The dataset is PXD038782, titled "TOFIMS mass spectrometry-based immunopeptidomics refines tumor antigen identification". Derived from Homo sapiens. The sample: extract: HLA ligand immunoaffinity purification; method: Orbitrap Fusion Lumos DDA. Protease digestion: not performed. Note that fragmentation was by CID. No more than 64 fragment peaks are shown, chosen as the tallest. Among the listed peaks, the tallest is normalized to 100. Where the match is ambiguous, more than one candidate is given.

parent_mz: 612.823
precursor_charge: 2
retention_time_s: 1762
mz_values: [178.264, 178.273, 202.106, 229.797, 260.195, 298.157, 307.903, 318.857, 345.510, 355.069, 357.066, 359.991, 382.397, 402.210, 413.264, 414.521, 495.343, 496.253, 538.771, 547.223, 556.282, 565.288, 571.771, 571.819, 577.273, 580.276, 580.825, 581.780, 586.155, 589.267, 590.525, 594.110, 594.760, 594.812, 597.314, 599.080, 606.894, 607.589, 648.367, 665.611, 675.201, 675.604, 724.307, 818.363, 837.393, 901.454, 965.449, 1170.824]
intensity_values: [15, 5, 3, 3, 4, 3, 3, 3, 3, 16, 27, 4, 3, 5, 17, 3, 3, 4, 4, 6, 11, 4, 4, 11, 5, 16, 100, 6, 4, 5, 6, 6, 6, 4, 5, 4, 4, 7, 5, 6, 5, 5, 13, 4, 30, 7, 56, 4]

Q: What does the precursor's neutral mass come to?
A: Multiplying (m/z − 1.00728) by 2 gives a neutral mass of 1223.631 Da.

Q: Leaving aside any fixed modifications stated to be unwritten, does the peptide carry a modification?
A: Yes, the following: oxidation on M5.

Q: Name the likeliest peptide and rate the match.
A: RYQEM[+15.9949]IQKL - very high, 99%

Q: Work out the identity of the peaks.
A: y2 (260.195) | b4 (577.273) | p-CH4SO^2+ (580.825) | b5 (724.307) | b6 (837.393) | b7-CH4SO (901.454) | b7 (965.449)

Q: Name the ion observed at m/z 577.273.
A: At m/z 577.273 the ion is b4, which denotes the first 4 residues (RYQE), charge 1+.